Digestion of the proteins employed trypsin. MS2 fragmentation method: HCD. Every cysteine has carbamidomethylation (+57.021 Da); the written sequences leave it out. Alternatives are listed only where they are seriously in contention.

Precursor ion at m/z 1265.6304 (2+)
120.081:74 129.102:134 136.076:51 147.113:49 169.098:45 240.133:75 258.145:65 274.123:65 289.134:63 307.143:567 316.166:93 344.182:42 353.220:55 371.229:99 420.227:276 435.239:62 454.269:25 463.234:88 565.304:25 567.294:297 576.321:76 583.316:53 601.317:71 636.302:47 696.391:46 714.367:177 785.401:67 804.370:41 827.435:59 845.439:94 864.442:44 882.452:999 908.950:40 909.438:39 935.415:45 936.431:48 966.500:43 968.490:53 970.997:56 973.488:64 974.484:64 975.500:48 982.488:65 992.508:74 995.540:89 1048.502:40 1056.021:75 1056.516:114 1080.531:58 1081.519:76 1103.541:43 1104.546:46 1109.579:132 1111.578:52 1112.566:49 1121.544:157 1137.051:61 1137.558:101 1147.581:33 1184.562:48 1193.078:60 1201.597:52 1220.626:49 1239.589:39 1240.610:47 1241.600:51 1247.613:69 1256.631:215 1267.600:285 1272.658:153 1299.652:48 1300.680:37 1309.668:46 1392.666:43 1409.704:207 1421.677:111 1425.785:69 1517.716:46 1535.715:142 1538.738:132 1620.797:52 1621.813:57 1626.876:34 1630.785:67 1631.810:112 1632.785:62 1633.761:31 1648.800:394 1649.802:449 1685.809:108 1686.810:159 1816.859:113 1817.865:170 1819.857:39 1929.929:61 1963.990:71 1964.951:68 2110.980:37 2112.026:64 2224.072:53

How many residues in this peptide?
A total of 20 residues.

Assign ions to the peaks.
147.113 is y1 | 307.143 is y2 | 420.227 is y3 | 567.294 is y4 | 714.367 is y5 | 785.401 is y6 | 882.452 is y7 | 995.540 is y8 | 1109.579 is y9 | 1272.658 is y10 | 1409.704 is y11 | 1538.738 is y12 | 1685.809 is y13 | 1929.929 is y15 | 1080.531 is y17^2+ | 1137.051 is y18^2+ | 258.145 is b2 | 371.229 is b3 | 601.317 is b5 | 845.439 is b7 | 992.508 is b8 | 1121.544 is b9 | 1421.677 is b11 | 1535.715 is b12 | 1648.800 is b13 | 1816.859 is b15 | 908.950 is b15^2+ | 1963.990 is b16 | 982.488 is b16^2+ | 1056.021 is b17^2+ | 2224.072 is b18 | 1112.566 is b18^2+ | 129.102 is y1-H2O | 289.134 is y2-H2O | 1392.666 is y11-NH3 | 240.133 is b2-H2O | 353.220 is b3-H2O | 454.269 is b4-H2O | 583.316 is b5-H2O | 696.391 is b6-H2O | 827.435 is b7-H2O | 974.484 is b8-H2O | 975.500 is b8-NH3 | 1103.541 is b9-H2O | 1104.546 is b9-NH3 | 1240.610 is b10-H2O | 1241.600 is b10-NH3 | 1517.716 is b12-H2O | 1630.785 is b13-H2O | 864.442 is b14-H2O^2+ | 973.488 is b16-H2O^2+ | 1620.797 is a13 | 1256.631 is precursor-H2O^2+ | 169.098 is int. PA | 274.123 is int. LC | 316.166 is int. PAF | 344.182 is int. LTE | 463.234 is int. PAFF | 576.321 is int. PAFFL | 120.081 is immonium F | 136.076 is immonium Y | 1056.516 is b17^2+ 13C | 1137.558 is y18^2+ 13C | 1621.813 is a13 13C | 1649.802 is b13 13C | 1686.810 is y13 13C | 1817.865 is b15 13C

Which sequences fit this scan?
1. EKLTELMFEHYNIPAFFLCK - confident

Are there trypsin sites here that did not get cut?
1 altogether: after K2.